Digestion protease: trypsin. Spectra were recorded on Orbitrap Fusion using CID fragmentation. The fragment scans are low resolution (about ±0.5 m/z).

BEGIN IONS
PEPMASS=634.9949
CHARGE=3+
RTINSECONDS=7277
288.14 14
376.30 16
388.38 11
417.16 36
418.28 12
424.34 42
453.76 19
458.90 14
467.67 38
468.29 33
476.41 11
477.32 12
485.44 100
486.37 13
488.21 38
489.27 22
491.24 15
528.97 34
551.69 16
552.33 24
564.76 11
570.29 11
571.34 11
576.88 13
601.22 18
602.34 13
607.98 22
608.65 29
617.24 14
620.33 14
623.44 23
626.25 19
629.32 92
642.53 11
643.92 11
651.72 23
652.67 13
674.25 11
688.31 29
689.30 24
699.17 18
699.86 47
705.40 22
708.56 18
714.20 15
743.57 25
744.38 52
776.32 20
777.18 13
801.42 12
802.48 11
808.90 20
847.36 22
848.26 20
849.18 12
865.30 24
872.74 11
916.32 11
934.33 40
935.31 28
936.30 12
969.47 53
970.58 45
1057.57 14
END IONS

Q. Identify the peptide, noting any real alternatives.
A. {"(tmt)-EC(cam)ADAASPALSLAELR": 0.99}

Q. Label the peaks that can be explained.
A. y2+ 288.14, y3+ 417.16, y3+ isotope 418.28, b7++ 467.67, y9++ 485.44, y4+ 488.21, a2+ 491.24, y10++ 528.97, b9++ 551.69, y11++ 564.76, y5+ 601.22, precursor-H2O+++ 629.32, b11++ 651.72, y6+ 688.31, b12++ 708.56, b5+ 776.32, y7+ 801.42, b6+ 847.36, b7-H2O+ 916.32, b7+ 934.33, b7+ isotope 935.31, y9+ 969.47